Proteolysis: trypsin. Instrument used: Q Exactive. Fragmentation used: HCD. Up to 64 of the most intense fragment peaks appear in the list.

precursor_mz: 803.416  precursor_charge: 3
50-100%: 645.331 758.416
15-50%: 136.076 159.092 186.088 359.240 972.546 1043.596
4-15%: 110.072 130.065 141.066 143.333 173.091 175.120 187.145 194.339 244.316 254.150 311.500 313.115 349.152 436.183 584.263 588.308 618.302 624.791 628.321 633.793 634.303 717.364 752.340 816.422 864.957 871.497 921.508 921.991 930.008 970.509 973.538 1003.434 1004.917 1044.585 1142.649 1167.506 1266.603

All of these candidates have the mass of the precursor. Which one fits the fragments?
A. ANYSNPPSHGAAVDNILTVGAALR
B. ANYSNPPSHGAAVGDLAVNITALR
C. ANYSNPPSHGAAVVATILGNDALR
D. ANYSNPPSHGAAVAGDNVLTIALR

Choice C (ANYSNPPSHGAAVVATILGNDALR).

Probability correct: 99%
What each peak is:
  645.331 y6+
  758.416 y7+
  1043.596 y10+
  972.546 y9+
  186.088 b2+
  136.076 Imm-Y
  359.240 y3+
  930.008 y19++
  175.120 y1+
  871.497 y8+
  1266.603 b13+
  588.308 y5+
  349.152 b3+
  110.072 Imm-H
  1167.506 b12+
  633.793 b13++
  921.508 y19-NH3++
  624.791 b13-H2O++
  173.091 int AT
  584.263 b12++
  1142.649 y11+
  436.183 b4+